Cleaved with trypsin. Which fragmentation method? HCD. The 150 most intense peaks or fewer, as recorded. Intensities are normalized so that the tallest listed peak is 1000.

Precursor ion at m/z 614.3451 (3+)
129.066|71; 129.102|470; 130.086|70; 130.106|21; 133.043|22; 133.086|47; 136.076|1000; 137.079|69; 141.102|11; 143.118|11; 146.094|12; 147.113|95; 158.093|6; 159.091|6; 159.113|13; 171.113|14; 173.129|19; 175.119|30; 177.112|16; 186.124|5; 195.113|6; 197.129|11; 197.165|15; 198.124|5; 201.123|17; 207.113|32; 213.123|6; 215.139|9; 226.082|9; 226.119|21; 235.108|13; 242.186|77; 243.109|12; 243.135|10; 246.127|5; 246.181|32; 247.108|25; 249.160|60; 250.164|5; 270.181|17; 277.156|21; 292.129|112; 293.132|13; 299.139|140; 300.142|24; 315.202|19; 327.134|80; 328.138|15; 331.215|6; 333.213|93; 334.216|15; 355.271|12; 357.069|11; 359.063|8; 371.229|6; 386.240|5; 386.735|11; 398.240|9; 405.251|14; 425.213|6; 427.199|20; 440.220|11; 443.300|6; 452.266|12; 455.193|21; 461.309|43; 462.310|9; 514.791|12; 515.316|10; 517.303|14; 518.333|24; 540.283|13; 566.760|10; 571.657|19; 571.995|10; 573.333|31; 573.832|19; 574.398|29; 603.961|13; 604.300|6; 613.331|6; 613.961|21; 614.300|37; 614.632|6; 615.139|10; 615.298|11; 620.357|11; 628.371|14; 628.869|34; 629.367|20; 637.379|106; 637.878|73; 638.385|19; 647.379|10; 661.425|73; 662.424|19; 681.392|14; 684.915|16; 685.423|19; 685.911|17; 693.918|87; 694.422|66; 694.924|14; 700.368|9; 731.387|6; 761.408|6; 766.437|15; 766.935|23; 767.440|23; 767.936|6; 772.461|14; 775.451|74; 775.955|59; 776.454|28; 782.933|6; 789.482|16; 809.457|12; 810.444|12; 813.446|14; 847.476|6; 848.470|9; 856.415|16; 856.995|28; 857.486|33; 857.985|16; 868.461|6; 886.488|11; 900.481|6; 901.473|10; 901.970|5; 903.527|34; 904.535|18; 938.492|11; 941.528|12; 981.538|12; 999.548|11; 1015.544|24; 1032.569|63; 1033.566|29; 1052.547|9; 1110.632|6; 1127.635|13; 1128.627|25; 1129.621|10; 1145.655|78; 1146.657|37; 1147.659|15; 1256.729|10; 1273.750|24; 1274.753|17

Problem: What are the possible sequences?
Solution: GAYYLKLENQSLKSVK - confident, 99%

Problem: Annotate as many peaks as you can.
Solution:
  129.066 b2
  129.102 y1-H2O
  130.086 y1-NH3
  130.106 y1-H2O iso1
  136.076 immonium Y
  137.079 immonium Y iso1
  147.113 y1
  173.129 internal SL-CO
  201.123 internal SL
  207.113 internal AY-CO
  215.139 internal LE-CO
  235.108 internal AY
  242.186 internal LK
  243.109 internal NQ
  243.135 internal LE
  246.181 y2
  249.160 internal YL-CO
  250.164 internal YL-CO iso1
  277.156 internal YL
  292.129 b3
  293.132 b3 iso1
  299.139 internal YY-CO
  300.142 internal YY-CO iso1
  315.202 y3-H2O
  327.134 internal YY
  328.138 internal YY iso1
  331.215 y6++
  333.213 y3
  334.216 y3 iso1
  355.271 internal LKL
  371.229 internal KLE
  386.240 y7-H2O++
  386.735 y7-NH3++
  405.251 internal YLK
  427.199 a4
  440.220 internal YYL
  443.300 y4-H2O
  452.266 y8++
  455.193 b4
  461.309 y4
  462.310 y4 iso1
  517.303 y13+++
  518.333 internal YLKL
  571.657 y14+++
  571.995 y14+++ iso1
  573.333 y10++
  573.832 y10++ iso1
  574.398 y5
  628.371 y11-H2O++
  628.869 y11-NH3++
  629.367 y11-NH3++ iso1
  637.379 y11++
  637.878 y11++ iso1
  638.385 y11++ iso2
  661.425 y6
  662.424 y6 iso1
  684.915 y12-H2O++
  685.423 y12-H2O++ iso1
  693.918 y12++
  694.422 y12++ iso1
  694.924 y12++ iso2
  766.935 y13-NH3++
  767.440 y13-NH3++ iso1
  767.936 y13-NH3++ iso2
  772.461 y7-NH3
  775.451 y13++
  775.955 y13++ iso1
  776.454 y13++ iso2
  789.482 y7
  809.457 b7
  848.470 y14-NH3++
  903.527 y8
  904.535 y8 iso1
  938.492 b8
  1015.544 y9-NH3
  1032.569 y9
  1033.566 y9 iso1
  1052.547 b9
  1127.635 y10-H2O
  1128.627 y10-NH3
  1129.621 y10-NH3 iso1
  1145.655 y10
  1146.657 y10 iso1
  1147.659 y10 iso2
  1256.729 y11-NH3
  1273.750 y11
  1274.753 y11 iso1